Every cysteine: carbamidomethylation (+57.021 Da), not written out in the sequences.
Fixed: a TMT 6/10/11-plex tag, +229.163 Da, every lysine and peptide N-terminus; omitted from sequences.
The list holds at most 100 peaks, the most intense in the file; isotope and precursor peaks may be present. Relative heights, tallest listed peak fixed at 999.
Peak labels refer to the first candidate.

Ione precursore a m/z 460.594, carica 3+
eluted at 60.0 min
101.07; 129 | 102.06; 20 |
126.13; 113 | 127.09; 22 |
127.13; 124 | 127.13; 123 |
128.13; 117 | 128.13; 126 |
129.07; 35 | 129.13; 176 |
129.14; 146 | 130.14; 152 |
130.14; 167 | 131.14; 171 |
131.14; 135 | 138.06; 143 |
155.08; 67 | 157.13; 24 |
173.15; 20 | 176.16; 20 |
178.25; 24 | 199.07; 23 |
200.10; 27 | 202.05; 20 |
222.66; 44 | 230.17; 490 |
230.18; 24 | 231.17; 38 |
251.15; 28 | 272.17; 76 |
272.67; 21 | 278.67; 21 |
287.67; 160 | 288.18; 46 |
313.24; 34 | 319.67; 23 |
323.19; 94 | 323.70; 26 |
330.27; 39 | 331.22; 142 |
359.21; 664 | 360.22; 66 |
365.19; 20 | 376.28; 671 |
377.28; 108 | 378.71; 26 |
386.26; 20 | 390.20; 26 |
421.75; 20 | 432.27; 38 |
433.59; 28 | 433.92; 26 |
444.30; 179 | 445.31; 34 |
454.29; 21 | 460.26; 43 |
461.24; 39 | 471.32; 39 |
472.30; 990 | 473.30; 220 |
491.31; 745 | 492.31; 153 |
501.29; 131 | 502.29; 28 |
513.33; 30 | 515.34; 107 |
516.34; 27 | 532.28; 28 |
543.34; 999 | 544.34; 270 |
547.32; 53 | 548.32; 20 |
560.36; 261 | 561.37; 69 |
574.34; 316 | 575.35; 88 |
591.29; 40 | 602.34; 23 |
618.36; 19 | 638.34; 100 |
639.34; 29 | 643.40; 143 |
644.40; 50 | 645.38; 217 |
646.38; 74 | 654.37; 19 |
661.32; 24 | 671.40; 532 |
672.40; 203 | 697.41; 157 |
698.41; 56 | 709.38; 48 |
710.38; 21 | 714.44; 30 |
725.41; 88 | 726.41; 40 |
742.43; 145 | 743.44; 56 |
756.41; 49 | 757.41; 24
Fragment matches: 376.28 y1 +K, 491.31 y2 +D, 638.34 y3 +M(+15.99), 319.67 y3(2+), 709.38 y4 +A, 359.21 b1 +E, 472.30 b2 +I, 543.34 b3 +A, 671.40 b4 +Q, 742.43 b5 +A, 574.34 y3-CH4SO, 287.67 y3-CH4SO(2+), 645.38 y4-CH4SO, 454.29 b2-H2O, 654.37 b4-NH3, 725.41 b5-NH3, 331.22 a1, 444.30 a2, 515.34 a3, 643.40 a4, 714.44 a5, 200.10 AQ internal, 101.07 imm. Q, 102.06 imm. E, 230.17 cleaved tag, 126.13 reporter, 127.13 reporter, 127.13 reporter, 128.13 reporter, 128.13 reporter, 129.13 reporter, 129.14 reporter, 130.14 reporter, 130.14 reporter, 131.14 reporter, 131.14 reporter, 231.17 cleaved tag 13C, 288.18 y3-CH4SO(2+) 13C, 360.22 b1 13C, 377.28 y1 13C, 445.31 a2 13C, 473.30 b2 13C, 492.31 y2 13C, 516.34 a3 13C, 544.34 b3 13C, 575.35 y3-CH4SO 13C, 639.34 y3 13C, 644.40 a4 13C, 646.38 y4-CH4SO 13C, 672.40 b4 13C, 710.38 y4 13C, 726.41 b5-NH3 13C, 743.44 b5 13C
Proposed sequence: EIAQAM(+15.99)DK
Reliability: near certain, 99%
Cleavages seen: 7 of 7
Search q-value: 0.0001
Protein: CoA-substrate-specific enzyme activase (Dhaf_2933, B8FYN3)
Residues: 819-826
Observed mass: 1378.760 Da

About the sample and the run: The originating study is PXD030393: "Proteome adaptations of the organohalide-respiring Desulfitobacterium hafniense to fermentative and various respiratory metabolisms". The biological source of the sample is Desulfitobacterium hafniense DCB-2. The sample: strain: DCB-2; material: cells; extract: OFF-Gel peptide fraction; fraction: 01. Peptides were generated by digestion with trypsin. MS2 spectra: HCD, acquired on Orbitrap Fusion Lumos.